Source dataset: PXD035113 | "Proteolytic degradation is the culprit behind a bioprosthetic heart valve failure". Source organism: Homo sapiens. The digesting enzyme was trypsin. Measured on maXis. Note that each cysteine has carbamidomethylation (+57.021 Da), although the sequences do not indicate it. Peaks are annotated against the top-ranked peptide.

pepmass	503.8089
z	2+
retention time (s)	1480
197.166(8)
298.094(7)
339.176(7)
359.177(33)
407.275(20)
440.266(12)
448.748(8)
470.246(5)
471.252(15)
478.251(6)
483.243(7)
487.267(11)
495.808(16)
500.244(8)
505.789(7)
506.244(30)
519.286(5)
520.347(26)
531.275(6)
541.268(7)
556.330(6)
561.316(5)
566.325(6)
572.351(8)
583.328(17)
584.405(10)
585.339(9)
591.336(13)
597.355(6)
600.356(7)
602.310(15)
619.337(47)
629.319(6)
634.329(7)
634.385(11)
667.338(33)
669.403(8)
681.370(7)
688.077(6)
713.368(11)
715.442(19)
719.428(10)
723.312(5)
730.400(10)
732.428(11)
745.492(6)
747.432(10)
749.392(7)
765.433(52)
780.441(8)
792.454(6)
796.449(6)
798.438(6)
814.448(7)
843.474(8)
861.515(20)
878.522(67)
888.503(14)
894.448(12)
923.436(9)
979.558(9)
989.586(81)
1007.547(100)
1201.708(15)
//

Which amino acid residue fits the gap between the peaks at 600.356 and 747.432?
The step is 147.076; phenylalanine (F) has residue mass 147.068 and matches it.

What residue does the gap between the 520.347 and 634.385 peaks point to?
Difference 114.038, in line with asparagine (N) (residue mass 114.043).

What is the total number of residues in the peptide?
The peptide is 8 residues long.

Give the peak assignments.
878.522 [y7], 765.433 [y6], 359.177 [int. LMN], 506.244 [int. MNIF], 520.347 [y4], 583.328 [b5-NH3], 487.267 [b4], 634.385 [y5], 719.428 [a6], 730.400 [b6-NH3], 747.432 [b6], 843.474 [b7-NH3], 600.356 [b5], 470.246 [b4-NH3]

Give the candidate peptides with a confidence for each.
KLMNIFLK
Confidence: 99%
Next best: nothing close

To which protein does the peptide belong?
Complement C3 (C3, P01024), residues 789 to 796.

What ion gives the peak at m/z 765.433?
The ion y6 accounts for m/z 765.433: the last 6 residues (MNIFLK), charge 1+.

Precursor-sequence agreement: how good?
The m/z calculates to 503.8095, so the error is -1.3 ppm.

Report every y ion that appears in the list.
y4, y5, y6 and y7.